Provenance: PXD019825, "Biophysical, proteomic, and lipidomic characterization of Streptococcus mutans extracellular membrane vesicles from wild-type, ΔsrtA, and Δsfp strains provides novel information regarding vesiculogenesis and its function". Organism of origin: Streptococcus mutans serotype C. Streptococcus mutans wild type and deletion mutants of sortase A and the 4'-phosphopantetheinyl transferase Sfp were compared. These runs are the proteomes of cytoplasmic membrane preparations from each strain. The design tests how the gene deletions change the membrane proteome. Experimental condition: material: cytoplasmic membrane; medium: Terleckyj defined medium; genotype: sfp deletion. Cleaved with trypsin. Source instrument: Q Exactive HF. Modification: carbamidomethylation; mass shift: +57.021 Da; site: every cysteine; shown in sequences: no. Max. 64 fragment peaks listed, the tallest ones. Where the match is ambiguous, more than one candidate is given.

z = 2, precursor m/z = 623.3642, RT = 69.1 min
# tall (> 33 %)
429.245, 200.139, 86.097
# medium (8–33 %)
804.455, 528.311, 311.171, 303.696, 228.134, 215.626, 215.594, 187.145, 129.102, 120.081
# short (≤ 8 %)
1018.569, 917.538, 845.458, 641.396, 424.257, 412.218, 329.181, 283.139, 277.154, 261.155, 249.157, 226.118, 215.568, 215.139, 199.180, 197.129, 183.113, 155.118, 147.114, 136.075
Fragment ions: 147.11 (y1), 261.16 (y2), 429.25 (y4), 528.31 (y5), 641.40 (y6), 804.46 (y7), 917.54 (y8), 228.13 (b2), 329.18 (b3), 129.10 (y1-H2O), 412.22 (y4-NH3), 311.17 (b3-H2O), 424.26 (b4-H2O), 200.14 (a2), 187.15 (internal LT-CO), 197.13 (internal VP), 215.14 (internal LT), 249.16 (internal LY-CO), 277.15 (internal LY), 283.14 (internal PAN), 86.10 (immonium L/I), 136.08 (immonium Y)
Proposed peptide: NLTLYIVPANK (prob. 99%)
PTMs: none; Elemental formula: C58H96N14O16; Theoretical neutral mass: 1244.7129 Da; Precursor error: +0.8 ppm; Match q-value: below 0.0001; Measured neutral mass: 1244.714 Da